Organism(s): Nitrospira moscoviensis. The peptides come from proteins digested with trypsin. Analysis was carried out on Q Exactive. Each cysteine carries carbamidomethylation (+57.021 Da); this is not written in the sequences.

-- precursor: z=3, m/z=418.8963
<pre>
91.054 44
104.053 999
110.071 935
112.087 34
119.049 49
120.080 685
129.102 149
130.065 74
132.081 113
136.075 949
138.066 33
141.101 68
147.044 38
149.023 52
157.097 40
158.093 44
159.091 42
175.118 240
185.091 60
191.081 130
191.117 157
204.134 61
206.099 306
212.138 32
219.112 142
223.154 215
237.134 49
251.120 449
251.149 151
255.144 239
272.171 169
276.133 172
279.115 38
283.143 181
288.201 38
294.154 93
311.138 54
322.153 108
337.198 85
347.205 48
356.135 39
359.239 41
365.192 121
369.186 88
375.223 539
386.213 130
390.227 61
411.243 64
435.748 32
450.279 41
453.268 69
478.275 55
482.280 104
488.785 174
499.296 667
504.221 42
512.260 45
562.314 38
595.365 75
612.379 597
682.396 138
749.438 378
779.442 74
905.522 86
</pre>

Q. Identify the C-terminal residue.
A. The residue is arginine (R).

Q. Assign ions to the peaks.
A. 104.053 immonium M | 110.071 immonium H | 120.080 immonium F | 499.296 y4 | 612.379 y5 | 375.223 y6^2 | 251.120 a2 | 749.438 y6 | 175.118 y1 | 255.144 y2-NH3 | 223.154 int HI-CO | 488.785 y9^2 | 276.133 int FAG | 272.171 y2 | 191.117 int FA-CO | 251.149 int HI | 129.102 int GV-CO | 219.112 int FA | 386.213 y3 | 365.192 int AGVH | 322.153 b6^2 | 294.154 int GVH | 369.186 y3-NH3 | 905.522 y8 | 453.268 y8^2 | 478.275 int HILN | 237.134 int VH | 158.093 y1-NH3 | 157.097 int GV | 562.314 y10^2 | 279.115 b2 | 112.087 immonium R-NH3

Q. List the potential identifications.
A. MFAGVHILNPR
Posterior probability: 0.99
Could also be: none
Likely interfering peptide: YFYPSLAVHR, charge 3, m/z 418.22; its peaks: 311.138 b2 | 411.243 y3 | 482.280 y4 | 595.365 y5 | 682.396 y6